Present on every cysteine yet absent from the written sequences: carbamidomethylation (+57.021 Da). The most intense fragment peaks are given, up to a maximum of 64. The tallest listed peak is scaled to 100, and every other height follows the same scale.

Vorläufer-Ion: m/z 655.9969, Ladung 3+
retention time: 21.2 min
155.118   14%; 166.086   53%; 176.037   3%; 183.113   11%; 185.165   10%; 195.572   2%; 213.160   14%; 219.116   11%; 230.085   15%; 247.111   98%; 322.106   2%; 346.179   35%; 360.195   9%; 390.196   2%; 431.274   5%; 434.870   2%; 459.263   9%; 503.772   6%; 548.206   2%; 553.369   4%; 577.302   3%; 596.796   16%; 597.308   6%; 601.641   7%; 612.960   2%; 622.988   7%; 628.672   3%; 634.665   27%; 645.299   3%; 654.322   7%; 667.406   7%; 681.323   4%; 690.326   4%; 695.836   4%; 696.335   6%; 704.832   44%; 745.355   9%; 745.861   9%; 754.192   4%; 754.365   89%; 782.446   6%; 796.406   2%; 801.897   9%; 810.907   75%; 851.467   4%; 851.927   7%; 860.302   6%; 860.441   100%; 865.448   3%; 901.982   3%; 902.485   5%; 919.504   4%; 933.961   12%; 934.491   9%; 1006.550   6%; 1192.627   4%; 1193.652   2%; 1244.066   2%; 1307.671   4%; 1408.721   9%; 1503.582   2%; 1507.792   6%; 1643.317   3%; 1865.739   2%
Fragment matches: [(183.113, "b2-CH4SO"), (185.165, "int. VI-CO"), (213.160, "int. VI"), (219.116, "a2"), (247.111, "b2"), (346.179, "b3"), (360.195, "int. M[Oxidation]VI"), (459.263, "b4"), (596.796, "y10++"), (634.665, "prec-CH4SO+++"), (645.299, "y11-H2O++"), (667.406, "y5"), (704.832, "y12++"), (745.355, "y13-H2O++"), (745.861, "y13-NH3++"), (754.365, "y13++"), (801.897, "y14-H2O++"), (810.907, "y14++"), (851.927, "y15-NH3++"), (860.441, "y15++"), (933.961, "y16++")]
Putative peptide: VM[Oxidation]VIVTDGESHDNHRLK
ID confidence: near certain
Modified residues: oxidation on M2
Calculated mass: 1964.9738 Da
Precursor error: -2.5 ppm
Share of listed intensity explained: 71%
Backbone bonds with an ion: 7 of 16
Protein's organism: Homo sapiens

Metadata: This sample is of Homo sapiens origin. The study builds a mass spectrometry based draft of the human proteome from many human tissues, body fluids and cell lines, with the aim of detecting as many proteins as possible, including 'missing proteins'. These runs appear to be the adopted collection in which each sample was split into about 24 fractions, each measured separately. The protease used was trypsin. For these spectra the fragmentation method was HCD.